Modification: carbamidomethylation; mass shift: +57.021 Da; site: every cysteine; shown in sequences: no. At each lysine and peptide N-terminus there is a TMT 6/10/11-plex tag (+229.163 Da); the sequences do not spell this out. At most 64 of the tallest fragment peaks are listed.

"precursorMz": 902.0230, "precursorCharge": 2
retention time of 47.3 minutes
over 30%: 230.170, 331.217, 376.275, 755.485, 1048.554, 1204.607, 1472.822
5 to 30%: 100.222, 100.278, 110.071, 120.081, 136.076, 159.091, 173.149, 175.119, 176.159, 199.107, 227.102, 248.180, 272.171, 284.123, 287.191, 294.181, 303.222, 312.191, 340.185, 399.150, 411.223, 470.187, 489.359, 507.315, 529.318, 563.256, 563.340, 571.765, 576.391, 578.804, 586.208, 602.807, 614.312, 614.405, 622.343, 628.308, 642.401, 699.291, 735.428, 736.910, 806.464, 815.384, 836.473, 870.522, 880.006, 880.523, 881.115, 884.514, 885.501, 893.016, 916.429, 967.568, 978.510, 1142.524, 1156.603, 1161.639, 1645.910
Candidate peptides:
  TPTILPDMESIK 0.99
Modifications: only the fixed ones; Elemental formula: C75[13C]8H141N15[15N]2O24S; Precursor error: +2.7 ppm; Share of listed intensity explained: 52%; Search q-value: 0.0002; Residues whose order the peaks leave open: P2-T3, P6-D7, M8-E9
Fragment ions: 199.11 -> int. PT, 230.17 -> whole tag, 294.18 -> int. PTI-18, 303.22 -> a1, 312.19 -> int. PTI, 331.22 -> b1, 376.28 -> y1, 489.36 -> y2, 529.32 -> b3, 576.39 -> y3, 614.41 -> a4, 642.40 -> b4, 736.91 -> y11(2+), 755.49 -> b5, 836.47 -> y5, 893.02 -> p-18(2+), 967.57 -> b7, 1048.55 -> y7, 1161.64 -> y8, 1472.82 -> y11

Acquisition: Sample origin: Oceanidesulfovibrio marinus. Sample conditions: run type: fraction series; strain: CS1; material: cells. Digested with trypsin. Fragmentation was carried out by HCD, with Q Exactive Plus as the instrument.